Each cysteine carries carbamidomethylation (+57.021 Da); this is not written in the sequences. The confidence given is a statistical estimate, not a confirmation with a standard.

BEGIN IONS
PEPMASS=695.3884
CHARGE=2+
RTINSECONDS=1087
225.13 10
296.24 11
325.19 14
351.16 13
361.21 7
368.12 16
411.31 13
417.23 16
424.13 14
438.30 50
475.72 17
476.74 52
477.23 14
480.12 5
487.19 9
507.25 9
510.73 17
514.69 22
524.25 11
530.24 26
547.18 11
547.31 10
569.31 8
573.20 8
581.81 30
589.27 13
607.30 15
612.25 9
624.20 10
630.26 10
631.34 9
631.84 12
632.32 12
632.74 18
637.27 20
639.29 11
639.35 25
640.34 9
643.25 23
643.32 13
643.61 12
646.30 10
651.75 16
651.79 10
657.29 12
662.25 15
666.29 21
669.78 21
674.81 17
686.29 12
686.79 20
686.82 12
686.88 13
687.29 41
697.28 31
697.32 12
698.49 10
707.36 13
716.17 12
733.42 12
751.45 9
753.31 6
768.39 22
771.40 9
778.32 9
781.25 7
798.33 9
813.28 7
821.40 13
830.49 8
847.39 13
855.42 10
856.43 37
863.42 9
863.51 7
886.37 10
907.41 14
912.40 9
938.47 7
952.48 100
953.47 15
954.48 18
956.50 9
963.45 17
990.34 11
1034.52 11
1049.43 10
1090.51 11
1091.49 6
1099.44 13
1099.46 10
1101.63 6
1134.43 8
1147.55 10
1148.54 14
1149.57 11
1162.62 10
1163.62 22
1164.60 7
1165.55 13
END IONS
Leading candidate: KVPLPSEPVNPGR
Reliability: confident, 99%
Theoretical neutral mass: 1388.7776 Da; Mass error: -11.0 ppm; Backbone bonds with an ion: 6 of 12; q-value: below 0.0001; Precursor neutral mass: 1388.762 Da
What each peak is:
* 639.35 = y6
* 768.39 = y7
* 855.42 = y8
* 952.48 = y9
* 476.74 = y9++
* 1162.62 = y11
* 581.81 = y11++
* 631.34 = y12++
* 438.30 = b4
* 733.42 = b7-H2O
* 830.49 = b8-H2O
* 686.88 = precursor-NH3++
* 631.84 = y12++ iso1

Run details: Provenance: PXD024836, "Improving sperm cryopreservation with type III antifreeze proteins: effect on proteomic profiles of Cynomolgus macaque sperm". Sample conditions: organism: Macaca fascicularis; material: sperm. Protease: trypsin. MS/MS acquired on timsTOF Pro.